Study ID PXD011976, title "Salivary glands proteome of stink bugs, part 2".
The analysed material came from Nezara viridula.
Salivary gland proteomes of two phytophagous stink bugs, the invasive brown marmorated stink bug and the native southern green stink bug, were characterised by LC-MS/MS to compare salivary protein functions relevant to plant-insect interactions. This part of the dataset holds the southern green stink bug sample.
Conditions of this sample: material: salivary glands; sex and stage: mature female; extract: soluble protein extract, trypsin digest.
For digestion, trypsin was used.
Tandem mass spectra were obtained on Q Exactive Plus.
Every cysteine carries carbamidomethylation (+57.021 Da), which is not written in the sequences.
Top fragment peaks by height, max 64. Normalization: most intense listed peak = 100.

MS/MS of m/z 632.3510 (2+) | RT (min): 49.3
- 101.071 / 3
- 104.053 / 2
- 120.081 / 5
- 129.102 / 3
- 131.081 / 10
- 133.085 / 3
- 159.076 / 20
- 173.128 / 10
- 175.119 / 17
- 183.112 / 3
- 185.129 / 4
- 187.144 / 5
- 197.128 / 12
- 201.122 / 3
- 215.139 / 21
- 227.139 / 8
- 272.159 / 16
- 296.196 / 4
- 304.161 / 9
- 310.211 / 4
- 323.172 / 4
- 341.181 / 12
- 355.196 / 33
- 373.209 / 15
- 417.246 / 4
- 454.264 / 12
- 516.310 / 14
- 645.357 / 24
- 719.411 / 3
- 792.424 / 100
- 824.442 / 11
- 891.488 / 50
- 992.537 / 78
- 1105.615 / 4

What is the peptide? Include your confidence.
SAITVFEVLER
ID confidence: very high, 99%

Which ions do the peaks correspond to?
[(120.081, "imm F"), (131.081, "a2+"), (159.076, "b2+"), (173.128, "int. TV-CO"), (175.119, "y1+"), (183.112, "int. TV-H2O"), (185.129, "int. AI"), (187.144, "int. IT-CO"), (197.128, "int. IT-H2O"), (201.122, "int. TV"), (215.139, "int. IT"), (272.159, "b3+"), (304.161, "y2+"), (355.196, "b4-H2O+"), (373.209, "b4+"), (417.246, "y3+"), (454.264, "b5-H2O+"), (516.310, "y4+"), (645.357, "y5+"), (792.424, "y6+"), (891.488, "y7+"), (992.537, "y8+"), (1105.615, "y9+")]

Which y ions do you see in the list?
y1, y2, y3, y4, y5, y6, y7, y8 and y9.

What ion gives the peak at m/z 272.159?
m/z 272.159 represents b3+, namely the first 3 residues (SAI), charge 1+.

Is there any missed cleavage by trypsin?
Missed sites: 0.